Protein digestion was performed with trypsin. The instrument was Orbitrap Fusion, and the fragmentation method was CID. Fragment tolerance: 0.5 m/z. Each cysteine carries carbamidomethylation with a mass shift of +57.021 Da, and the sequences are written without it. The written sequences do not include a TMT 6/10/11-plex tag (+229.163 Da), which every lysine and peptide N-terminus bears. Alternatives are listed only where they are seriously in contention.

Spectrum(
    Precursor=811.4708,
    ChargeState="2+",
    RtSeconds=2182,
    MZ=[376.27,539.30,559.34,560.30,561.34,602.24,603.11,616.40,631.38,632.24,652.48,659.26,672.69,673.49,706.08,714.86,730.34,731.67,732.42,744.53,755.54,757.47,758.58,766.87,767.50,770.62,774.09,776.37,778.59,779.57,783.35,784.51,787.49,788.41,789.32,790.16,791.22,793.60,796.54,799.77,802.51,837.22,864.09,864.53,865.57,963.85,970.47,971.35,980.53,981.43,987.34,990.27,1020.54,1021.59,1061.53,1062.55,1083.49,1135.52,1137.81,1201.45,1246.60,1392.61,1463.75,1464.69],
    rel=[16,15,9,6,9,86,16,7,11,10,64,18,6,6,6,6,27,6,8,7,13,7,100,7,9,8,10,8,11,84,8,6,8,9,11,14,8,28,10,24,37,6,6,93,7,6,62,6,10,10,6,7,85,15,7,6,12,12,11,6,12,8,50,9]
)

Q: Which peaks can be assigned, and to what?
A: 376.27 [y1], 539.30 [y2], 652.48 [y3], 767.50 [y4], 864.53 [y5], 1020.54 [y7], 1135.52 [y8], 602.24 [b4], 659.26 [b5], 970.47 [b8], 1083.49 [b9], 1246.60 [b10], 559.34 [y8-H2O^2], 730.34 [a6], 802.51 [precursor-H2O^2], 603.11 [b4 13C], 865.57 [y5 13C], 971.35 [b8 13C], 1021.59 [y7 13C]

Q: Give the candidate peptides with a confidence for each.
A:
1. GSIDGVPDIYK: 99%

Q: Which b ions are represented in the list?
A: b4, b5, b8, b9 and b10.